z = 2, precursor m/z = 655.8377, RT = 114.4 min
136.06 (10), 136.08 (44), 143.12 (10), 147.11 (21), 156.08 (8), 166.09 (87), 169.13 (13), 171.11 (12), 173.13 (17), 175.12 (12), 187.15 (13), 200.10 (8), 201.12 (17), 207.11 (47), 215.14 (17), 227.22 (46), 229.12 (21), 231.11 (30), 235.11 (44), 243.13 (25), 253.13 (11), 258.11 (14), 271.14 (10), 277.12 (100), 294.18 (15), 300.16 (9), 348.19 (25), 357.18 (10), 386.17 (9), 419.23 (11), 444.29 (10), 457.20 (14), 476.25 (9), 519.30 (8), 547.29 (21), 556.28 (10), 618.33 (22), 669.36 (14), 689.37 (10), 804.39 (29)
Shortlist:
  AYLAGAAADVIEF [high]
Formula: C61H91N13O19 | Calculated mass: 1309.6554 Da | Matched intensity: 63% | Bond coverage: 9 of 12 | Observed mass: 1309.661 Da | Order not fixed by the main ion series: A1-Y2, V10-E12
Ions assigned:
m/z 136.08: immonium Y
m/z 166.09: y1+
m/z 200.10: internal AGA
m/z 207.11: a2+
m/z 215.14: internal IE-CO
m/z 235.11: b2+
m/z 243.13: internal IE
m/z 258.11: internal AAD
m/z 271.14: internal AGAA
m/z 277.12: y2-H2O+
m/z 348.19: b3+
m/z 357.18: internal AADV
m/z 419.23: b4+
m/z 476.25: b5+
m/z 519.30: a6+
m/z 547.29: b6+
m/z 618.33: b7+
m/z 689.37: b8+
m/z 804.39: b9+

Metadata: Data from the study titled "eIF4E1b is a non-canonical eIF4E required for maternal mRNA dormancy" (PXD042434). Sample: Danio rerio. enzyme=trypsin. MS/MS fragmentation: HCD.